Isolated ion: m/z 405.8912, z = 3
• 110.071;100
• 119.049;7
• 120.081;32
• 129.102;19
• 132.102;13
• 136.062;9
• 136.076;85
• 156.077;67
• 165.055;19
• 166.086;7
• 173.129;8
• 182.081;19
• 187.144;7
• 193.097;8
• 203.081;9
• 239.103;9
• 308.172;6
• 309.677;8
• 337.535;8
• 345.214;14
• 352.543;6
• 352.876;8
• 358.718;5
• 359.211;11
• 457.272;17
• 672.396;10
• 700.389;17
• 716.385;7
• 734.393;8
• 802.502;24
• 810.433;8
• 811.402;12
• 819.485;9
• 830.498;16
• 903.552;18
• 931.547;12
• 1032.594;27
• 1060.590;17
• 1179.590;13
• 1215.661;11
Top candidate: RRFGTVLTEH
Chance of being right: 99%
Mass error: -0.2 ppm | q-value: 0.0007 | Protein's organism: Homo sapiens | Order not shown by the fragments: R1-T5
Fragment annotation:
• 110.071;100 [imm. H]
• 119.049;7 [n/a]
• 120.081;32 [imm. F]
• 129.102;19 [n/a]
• 132.102;13 [n/a]
• 136.062;9 [n/a]
• 136.076;85 [n/a]
• 156.077;67 [y1]
• 165.055;19 [n/a]
• 166.086;7 [n/a]
• 173.129;8 [n/a]
• 182.081;19 [n/a]
• 187.144;7 [n/a]
• 193.097;8 [n/a]
• 203.081;9 [n/a]
• 239.103;9 [n/a]
• 308.172;6 [n/a]
• 309.677;8 [b5++]
• 337.535;8 [n/a]
• 345.214;14 [n/a]
• 352.543;6 [n/a]
• 352.876;8 [n/a]
• 358.718;5 [n/a]
• 359.211;11 [b6++]
• 457.272;17 [b8-H2O++]
• 672.396;10 [n/a]
• 700.389;17 [b6-NH3]
• 716.385;7 [n/a]
• 734.393;8 [n/a]
• 802.502;24 [a7]
• 810.433;8 [n/a]
• 811.402;12 [n/a]
• 819.485;9 [n/a]
• 830.498;16 [b7]
• 903.552;18 [a8]
• 931.547;12 [b8]
• 1032.594;27 [a9]
• 1060.590;17 [b9]
• 1179.590;13 [n/a]
• 1215.661;11 [p]

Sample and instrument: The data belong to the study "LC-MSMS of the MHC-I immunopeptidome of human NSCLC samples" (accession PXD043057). Sample species: Homo sapiens. Recorded for this sample: material: lung tumor tissue; clinical group: non-small cell lung carcinoma; extract: MHC class I immunoprecipitation (W6/32), eluted peptides. The analysis was done without digesting the sample with a protease. Mass spectrometer: orbitrap.